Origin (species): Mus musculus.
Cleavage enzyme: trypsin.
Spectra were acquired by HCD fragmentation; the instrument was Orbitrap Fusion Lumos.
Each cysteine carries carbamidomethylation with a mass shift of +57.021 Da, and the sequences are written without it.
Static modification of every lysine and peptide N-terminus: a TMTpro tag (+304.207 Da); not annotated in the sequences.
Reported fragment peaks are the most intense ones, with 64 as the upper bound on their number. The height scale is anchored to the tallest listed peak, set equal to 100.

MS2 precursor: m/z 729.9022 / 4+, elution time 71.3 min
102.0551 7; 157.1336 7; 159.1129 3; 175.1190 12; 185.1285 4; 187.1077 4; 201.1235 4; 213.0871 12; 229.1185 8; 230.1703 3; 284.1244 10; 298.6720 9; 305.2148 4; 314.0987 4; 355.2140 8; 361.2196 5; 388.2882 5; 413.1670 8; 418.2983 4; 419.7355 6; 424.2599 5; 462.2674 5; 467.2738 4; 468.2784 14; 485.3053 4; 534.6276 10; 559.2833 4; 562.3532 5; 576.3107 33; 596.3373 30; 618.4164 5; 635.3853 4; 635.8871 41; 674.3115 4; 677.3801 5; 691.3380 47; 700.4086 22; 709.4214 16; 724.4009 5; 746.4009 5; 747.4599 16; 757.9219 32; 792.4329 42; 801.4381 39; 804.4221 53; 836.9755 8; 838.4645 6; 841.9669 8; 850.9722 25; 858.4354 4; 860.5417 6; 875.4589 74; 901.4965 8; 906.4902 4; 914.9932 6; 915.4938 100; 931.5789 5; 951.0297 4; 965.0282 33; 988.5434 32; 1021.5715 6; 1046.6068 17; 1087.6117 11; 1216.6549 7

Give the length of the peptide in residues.
Its length is 20 residues.

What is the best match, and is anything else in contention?
1. YQLEKEDSVEVLAIDNTSVR [near certain, 99%]

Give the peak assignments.
102.0551 = immonium E, 157.1336 = internal-LA-CO, 159.1129 = internal-SV-CO, 175.1190 = y1, 185.1285 = internal-LA, 187.1077 = internal-SV, 201.1235 = internal-VE-CO, 229.1185 = internal-VE, 305.2148 = cleaved tag, 361.2196 = y3, 462.2674 = y4, 468.2784 = b1, 559.2833 = y5-NH3, 562.3532 = internal-EK, 576.3107 = y5, 596.3373 = b2, 635.8871 = b5++, 674.3115 = y6-NH3, 677.3801 = internal-KED, 691.3380 = y6, 700.4086 = b6++, 709.4214 = b3, 757.9219 = b7++, 792.4329 = b8-H2O++, 801.4381 = b8++, 804.4221 = y7, 838.4645 = b4, 841.9669 = b9-H2O++, 850.9722 = b9++, 858.4354 = y8-NH3, 875.4589 = y8, 906.4902 = b10-H2O++, 915.4938 = b10++, 965.0282 = b11++, 988.5434 = y9, 1021.5715 = b12++, 1087.6117 = y10, 1216.6549 = y11

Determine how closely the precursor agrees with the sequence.
We calculate m/z 729.9007, so the error is +2.0 ppm.